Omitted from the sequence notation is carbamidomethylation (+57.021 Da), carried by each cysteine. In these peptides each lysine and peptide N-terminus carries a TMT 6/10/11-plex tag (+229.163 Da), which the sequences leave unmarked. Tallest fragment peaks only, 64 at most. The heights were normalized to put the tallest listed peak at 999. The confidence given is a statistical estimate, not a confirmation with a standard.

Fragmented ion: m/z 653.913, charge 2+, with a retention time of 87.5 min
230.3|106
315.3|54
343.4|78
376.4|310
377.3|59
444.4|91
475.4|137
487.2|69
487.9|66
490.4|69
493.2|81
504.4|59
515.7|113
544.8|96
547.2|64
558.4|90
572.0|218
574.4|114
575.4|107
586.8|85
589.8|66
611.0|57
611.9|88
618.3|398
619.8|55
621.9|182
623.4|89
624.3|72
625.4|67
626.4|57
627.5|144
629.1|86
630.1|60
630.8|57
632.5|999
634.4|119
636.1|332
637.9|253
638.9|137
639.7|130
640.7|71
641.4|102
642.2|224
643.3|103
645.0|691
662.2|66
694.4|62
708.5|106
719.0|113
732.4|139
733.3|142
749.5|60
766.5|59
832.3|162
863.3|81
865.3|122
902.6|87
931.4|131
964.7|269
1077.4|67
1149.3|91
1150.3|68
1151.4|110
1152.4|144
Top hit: LTMSAVVK (prob. 0.85) / LTMASVVK (prob. 0.10)
The evidence is split between these peptides.
Formula: C53[13C]8H109N11[15N]2O15S
Calculated mass: 1305.8096 Da
Explained intensity: 29%
Cleavages seen: 7 of 7
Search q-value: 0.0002
Protein: DNA-directed RNA polymerase III subunit RPC3 (POLR3C, Q9BUI4)
Species: Homo sapiens
Order not shown by the fragments: none
Annotated peaks, assuming the first: y(1) = 376.4; y(2) = 475.4; y(3) = 574.4; y(5) = 732.4; y(6) = 863.3; y(7) = 964.7; b(1) = 343.4; b(2) = 444.4; b(4) = 662.2; b(5) = 733.3; b(6) = 832.3; b(7) = 931.4; a(1) = 315.3; a(3) = 547.2; precursor-H2O²⁺ = 645.0; y(1) 13C = 377.3

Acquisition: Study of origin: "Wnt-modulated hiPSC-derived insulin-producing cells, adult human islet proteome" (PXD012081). Species: Homo sapiens. Sample details: run type: fraction series; material: hiPSC-derived pancreatic endocrine cells and adult pancreatic islets (mixed in TMT pool); extract: basic pH reversed-phase peptide fraction. The digesting enzyme was trypsin. Spectra from Orbitrap Fusion, fragmentation method CID. Expect fragment mass errors of up to 0.5 m/z.